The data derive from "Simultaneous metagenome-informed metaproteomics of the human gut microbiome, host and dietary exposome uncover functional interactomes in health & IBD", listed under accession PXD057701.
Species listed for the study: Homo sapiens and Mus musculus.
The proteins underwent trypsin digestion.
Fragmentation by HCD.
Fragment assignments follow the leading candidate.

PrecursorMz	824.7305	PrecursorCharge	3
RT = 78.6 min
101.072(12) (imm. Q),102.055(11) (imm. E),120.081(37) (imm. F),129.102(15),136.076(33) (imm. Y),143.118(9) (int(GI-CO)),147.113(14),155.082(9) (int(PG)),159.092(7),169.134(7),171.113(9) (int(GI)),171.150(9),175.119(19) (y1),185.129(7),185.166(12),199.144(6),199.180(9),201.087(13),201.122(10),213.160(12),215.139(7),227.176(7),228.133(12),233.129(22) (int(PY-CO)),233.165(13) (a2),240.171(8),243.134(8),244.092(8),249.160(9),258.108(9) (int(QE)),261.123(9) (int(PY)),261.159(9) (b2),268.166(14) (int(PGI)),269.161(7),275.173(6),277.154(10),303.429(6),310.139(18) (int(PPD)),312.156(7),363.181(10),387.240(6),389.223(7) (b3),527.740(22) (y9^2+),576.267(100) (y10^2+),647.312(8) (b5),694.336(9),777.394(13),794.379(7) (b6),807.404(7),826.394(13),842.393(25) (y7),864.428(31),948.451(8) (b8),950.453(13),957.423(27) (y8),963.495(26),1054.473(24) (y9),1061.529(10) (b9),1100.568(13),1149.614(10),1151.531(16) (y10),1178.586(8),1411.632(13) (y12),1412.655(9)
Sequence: LFQEEFPGIPYPPDAAVEC[Carbamidomethyl]HR 99%
Calculated mass: 2471.1580 Da; Precursor mass error: +4.7 ppm; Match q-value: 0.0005; Observed mass: 2471.170 Da; Order taken from the database: L1-F2, P7-G8, P10-Y11, A15-H20